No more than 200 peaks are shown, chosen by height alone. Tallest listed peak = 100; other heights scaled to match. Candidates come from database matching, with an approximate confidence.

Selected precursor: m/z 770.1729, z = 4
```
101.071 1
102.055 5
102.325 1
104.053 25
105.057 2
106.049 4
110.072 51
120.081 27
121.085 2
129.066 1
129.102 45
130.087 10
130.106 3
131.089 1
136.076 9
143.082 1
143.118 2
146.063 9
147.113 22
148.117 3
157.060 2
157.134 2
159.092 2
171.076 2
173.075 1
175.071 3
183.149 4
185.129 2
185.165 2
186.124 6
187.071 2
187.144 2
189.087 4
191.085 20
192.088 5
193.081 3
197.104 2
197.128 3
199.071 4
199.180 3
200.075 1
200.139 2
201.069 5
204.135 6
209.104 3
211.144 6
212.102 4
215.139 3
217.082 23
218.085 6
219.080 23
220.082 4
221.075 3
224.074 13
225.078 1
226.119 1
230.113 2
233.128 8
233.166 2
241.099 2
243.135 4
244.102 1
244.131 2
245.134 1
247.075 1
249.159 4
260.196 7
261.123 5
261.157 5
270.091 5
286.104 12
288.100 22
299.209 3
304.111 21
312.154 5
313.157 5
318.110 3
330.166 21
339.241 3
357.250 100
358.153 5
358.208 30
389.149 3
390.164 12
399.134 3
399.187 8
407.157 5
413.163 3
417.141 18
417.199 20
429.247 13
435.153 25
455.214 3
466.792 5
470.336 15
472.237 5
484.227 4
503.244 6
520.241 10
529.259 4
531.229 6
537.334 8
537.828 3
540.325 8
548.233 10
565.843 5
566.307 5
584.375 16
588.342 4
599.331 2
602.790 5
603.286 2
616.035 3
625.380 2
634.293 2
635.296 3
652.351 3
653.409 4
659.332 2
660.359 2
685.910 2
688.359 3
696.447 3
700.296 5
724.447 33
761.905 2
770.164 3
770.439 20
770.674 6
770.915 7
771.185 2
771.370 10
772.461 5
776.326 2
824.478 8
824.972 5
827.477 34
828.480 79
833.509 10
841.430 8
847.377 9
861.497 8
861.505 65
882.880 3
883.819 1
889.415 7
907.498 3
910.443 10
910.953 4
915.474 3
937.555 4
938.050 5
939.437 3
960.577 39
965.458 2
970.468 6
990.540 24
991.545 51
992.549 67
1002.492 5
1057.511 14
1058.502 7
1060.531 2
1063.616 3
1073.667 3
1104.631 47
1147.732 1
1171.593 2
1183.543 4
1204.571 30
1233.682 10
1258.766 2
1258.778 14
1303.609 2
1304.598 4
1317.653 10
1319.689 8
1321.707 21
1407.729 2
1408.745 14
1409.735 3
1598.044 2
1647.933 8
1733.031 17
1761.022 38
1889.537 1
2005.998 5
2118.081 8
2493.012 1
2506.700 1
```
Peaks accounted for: Imm-Q (101.071), Imm-E (102.055), Imm-H (110.072), Imm-F (120.081), Imm-F+i (121.085), y1-H2O (129.102), y1-NH3 (130.087), y1-H2O+i (130.106), y1-NH3+i (131.089), Imm-Y (136.076), y1 (147.113), y1+i (148.117), b2-NH3 (197.104), y2-NH3 (244.131), y2 (261.157), int LGK (299.209), y3 (358.208), int PYE (390.164), y4 (429.247), y9²⁺ (529.259), b10²⁺ (537.334), b5 (540.325), b11²⁺ (565.843), y5 (566.307), y10²⁺ (602.790), b17³⁺ (625.380), b6 (653.409), y11²⁺ (659.332), a7 (696.447), b7 (724.447), b15²⁺ (824.478), a8 (833.509), y7 (841.430), b8 (861.505), b23³⁺ (883.819), b24³⁺ (907.498), y15²⁺ (910.443), y15²⁺+i (910.953), b17²⁺ (937.555), b17²⁺+i (938.050), b9 (960.577), y8 (970.468), y9 (1057.511), b10 (1073.667), y10 (1204.571), b12 (1258.778), y11 (1317.653), b15 (1647.933), a16 (1733.031), b16 (1761.022), y18 (2118.081)
Sequence: GRLNVLAHVLGKPYEIIFSEFQHAPNK (confident, 99%)
Chemical formula: C143H221N39O37; Calculated mass: 3076.6611 Da; Error: +0.5 ppm; Intensity explained: 35%; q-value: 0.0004; Order not fixed by the main ion series: G1-V5, P13-E15, F21-Q22

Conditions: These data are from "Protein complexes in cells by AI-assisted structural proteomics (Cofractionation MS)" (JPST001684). The specimen is from Bacillus subtilis subsp. subtilis str. 168. The digesting enzyme was trypsin. Note that the instrument was Q Exactive.